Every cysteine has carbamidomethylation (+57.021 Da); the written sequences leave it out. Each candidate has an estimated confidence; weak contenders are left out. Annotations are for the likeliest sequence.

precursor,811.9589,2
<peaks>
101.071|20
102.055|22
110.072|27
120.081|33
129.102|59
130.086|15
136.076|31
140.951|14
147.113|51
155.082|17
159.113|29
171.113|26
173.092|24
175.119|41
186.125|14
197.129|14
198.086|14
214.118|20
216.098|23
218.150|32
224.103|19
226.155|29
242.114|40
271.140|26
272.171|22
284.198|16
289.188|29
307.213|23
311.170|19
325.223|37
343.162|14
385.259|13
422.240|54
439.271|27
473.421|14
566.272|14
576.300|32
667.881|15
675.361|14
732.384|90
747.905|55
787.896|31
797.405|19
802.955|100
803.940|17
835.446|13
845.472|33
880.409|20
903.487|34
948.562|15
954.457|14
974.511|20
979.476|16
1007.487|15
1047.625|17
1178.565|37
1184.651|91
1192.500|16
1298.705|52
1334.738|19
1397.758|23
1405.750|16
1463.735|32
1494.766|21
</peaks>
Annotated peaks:
147.113,y1 +K
218.150,y2 +A
289.188,y3 +A
576.300,y6 +TGE
675.361,y7 +V
845.472,y9 +GI
974.511,y10 +E
1184.651,y12 +PI
1298.705,y13 +N
1397.758,y14 +V
747.905,y15^2+ +P
226.155,b2 +KP
325.223,b3 +V
439.271,b4 +N
948.562,b9
1047.625,b10 +V
1334.738,b13 +TGE
667.881,b13^2+
1405.750,b14 +A
129.102,y1-H2O
130.086,y1-NH3
307.213,b3-H2O
422.240,b4-NH3
802.955,p-H2O^2+
171.113,int GI
186.125,int VN-CO
197.129,int PV
214.118,int VN
311.170,int PVN
102.055,imm. E
Proposed peptide: KPVNPIEGIVTGEAAK (99%)
Chemical formula: C72H123N19O23
Mass error: -0.4 ppm
Matched intensity: 54%
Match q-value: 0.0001

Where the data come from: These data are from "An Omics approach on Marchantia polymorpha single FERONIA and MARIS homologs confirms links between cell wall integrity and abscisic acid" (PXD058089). Origin (species): Marchantia polymorpha. Recorded for this sample: run type: fraction series; material: thallus with rhizoids; pooled conditions: Tak-1, Tak-2, Mpfer-1, Mpmri-1; extract: strong cation exchange fractionation; fraction: SCX fraction 7. Proteolytic enzyme: trypsin. MS2 spectra: HCD, acquired on Q Exactive Plus.